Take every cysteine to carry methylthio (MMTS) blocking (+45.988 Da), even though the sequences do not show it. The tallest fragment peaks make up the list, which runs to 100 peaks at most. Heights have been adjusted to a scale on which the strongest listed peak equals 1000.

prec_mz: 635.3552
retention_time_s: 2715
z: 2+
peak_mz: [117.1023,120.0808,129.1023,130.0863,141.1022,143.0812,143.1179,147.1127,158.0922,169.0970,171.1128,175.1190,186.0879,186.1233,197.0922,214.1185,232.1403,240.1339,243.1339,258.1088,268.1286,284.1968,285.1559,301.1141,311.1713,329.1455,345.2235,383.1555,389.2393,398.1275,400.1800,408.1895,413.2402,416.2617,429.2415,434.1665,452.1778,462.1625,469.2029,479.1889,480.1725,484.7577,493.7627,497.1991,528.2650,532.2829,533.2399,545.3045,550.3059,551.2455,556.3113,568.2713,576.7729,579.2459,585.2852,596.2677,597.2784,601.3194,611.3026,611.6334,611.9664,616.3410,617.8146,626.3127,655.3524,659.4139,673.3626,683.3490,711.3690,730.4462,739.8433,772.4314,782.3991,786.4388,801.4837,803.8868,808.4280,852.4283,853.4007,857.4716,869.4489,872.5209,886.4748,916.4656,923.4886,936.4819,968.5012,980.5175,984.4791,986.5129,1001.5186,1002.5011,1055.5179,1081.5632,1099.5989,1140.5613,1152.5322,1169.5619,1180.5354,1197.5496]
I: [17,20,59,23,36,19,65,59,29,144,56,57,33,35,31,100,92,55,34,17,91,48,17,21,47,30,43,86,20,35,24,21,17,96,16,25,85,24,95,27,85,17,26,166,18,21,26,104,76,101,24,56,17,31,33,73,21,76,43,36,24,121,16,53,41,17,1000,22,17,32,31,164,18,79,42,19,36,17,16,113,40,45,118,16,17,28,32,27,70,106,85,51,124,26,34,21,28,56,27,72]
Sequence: GLLEAGKPDLEK - 0.90
Elemental formula: C56H96N14O19
Error: -1.4 ppm
Bonds covered: 7 of 11
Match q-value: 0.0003
Neutral mass: 1268.696 Da
Order not fixed by the main ion series: G1-L2, G6-K7, P8-D9, L10-E11
Identified fragments:
y8	857.4716
y9	986.5129
y7	786.4388
y5	601.3194
y10 2+	550.3059
a2	143.1179
y1	147.1127
y1-H2O	129.1023
b2	171.1128
b3	284.1968
y10	1099.5989
y9-H2O	968.5012
y9 2+	493.7627
y1-NH3	130.0863
y3	389.2393
y9-H2O 2+	484.7577
b4	413.2402
y8 2+	429.2415
Likely interfering peptide: AAQEAAATQLGLK (2+, m/z 636.35): b2 143.0812, b4 400.1800, y7 730.4462, y8 801.4837, y9 872.5209

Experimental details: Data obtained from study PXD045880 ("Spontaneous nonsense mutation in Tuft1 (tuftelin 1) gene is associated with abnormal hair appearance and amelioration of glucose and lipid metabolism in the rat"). Sample organism: Rattus norvegicus. Sample conditions: strain: BXH6 recombinant inbred; material: liver; genotype: Tuft1 nonsense mutant. The protein sample was treated with trypsin for digestion. Acquired on Orbitrap Exploris 480 with HCD.